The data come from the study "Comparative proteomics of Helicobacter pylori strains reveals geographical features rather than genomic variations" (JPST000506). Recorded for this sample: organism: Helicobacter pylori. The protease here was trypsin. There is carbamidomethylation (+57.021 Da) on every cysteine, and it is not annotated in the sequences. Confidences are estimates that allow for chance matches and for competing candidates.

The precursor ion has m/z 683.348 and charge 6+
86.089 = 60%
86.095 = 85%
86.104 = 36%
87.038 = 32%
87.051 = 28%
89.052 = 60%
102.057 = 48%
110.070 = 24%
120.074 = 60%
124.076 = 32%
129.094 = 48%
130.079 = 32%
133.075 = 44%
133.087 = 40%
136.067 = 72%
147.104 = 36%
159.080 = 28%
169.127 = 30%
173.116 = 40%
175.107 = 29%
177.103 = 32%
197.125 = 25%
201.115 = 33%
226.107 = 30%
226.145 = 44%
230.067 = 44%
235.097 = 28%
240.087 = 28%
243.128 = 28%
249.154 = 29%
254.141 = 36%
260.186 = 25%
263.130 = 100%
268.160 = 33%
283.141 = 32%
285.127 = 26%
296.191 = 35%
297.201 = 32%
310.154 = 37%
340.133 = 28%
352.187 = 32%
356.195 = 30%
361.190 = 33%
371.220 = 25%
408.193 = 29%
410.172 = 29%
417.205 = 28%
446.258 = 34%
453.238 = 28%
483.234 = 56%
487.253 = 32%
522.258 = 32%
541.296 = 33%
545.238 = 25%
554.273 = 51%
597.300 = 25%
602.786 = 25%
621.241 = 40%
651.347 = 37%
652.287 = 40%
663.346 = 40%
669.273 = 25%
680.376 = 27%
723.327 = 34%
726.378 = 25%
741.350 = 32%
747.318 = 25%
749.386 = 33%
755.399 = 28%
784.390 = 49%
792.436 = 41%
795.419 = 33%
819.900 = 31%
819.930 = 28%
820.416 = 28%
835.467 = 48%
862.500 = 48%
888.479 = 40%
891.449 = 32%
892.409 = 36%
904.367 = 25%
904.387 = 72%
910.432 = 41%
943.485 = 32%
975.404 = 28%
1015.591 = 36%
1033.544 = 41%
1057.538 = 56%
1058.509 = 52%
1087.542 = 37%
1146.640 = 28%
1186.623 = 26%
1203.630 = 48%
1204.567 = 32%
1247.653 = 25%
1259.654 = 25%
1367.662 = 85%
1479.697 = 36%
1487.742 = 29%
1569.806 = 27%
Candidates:
1. QEPKQEPAPVVEEKPAVESGTIIASIYFDFDKYEIK | 0.60
Neutral mass: 4094.044 Da
Marked peaks:
86.095,immonium L/I
371.220,y3-H2O
602.786,y9 2+
723.327,b6-NH3
784.390,y12 2+
795.419,y6
819.900,y13 2+
1057.538,y8
1087.542,b10-NH3
1186.623,b11-NH3
1203.630,b11
1204.567,y9
1247.653,y33 3+
1367.662,y10
1487.742,y26-NH3 2+